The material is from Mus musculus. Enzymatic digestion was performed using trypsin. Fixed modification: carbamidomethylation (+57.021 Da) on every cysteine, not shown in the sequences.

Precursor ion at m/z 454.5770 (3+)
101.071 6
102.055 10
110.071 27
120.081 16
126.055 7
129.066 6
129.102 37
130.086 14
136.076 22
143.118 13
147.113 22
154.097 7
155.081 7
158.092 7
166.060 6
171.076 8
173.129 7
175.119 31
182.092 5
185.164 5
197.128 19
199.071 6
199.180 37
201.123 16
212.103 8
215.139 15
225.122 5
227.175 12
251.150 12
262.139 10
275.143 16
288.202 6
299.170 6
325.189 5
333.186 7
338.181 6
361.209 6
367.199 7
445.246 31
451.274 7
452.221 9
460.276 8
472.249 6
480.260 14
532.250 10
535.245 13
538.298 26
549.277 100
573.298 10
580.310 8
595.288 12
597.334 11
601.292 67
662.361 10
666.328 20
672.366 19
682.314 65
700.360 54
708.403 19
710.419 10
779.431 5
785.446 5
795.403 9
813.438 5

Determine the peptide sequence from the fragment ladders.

Given a precursor m/z of 454.5770 and a charge of 3+, the neutral mass equals 1360.709 Da.

y series, C-terminal end first, starting from the mass of water plus a proton (19.018):
y1 175.119: +156.101 = R
y2 338.181: +163.062 = Y
y3 452.221: +114.040 = N
y4 549.277: +97.056 = P
y5 662.361: +113.084 = L/I
Last y -> MH+ (whole peptide): 699.36 = residues not identified by this step

b series | from N-terminus | start H+ (1.007):
b? 472.249: +471.242 = residues not identified by this step
b? 601.292: +129.043 = E
b? 700.360: +99.068 = V
b? 813.438: +113.078 = L/I

What the steps support is [gap 471.242]EVLPNYR; they leave the rest open. Read L as L or I.

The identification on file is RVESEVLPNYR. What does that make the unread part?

471.242 = RVES (calculated 471.244)
Whole peptide: calculated 1360.710 Da, measured 1360.709.

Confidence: firm
What each peak is: Imm-E 102.055; b2-NH3++ 120.081; Imm-Y 136.076; y1-NH3 158.092; y1 175.119; y4++ 275.143; y2 338.181; y3 452.221; b4 472.249; y4-NH3 532.250; y4 549.277; a5 573.298; b5 601.292; y5 662.361; a6 672.366; b6 700.360; a7 785.446; b7 813.438
Further peaks fit a co-eluting peptide: IIFSDASR (2+, m/z 454.74): b2 227.175; y3 333.186; y5 535.245; y6 682.314; y7 795.403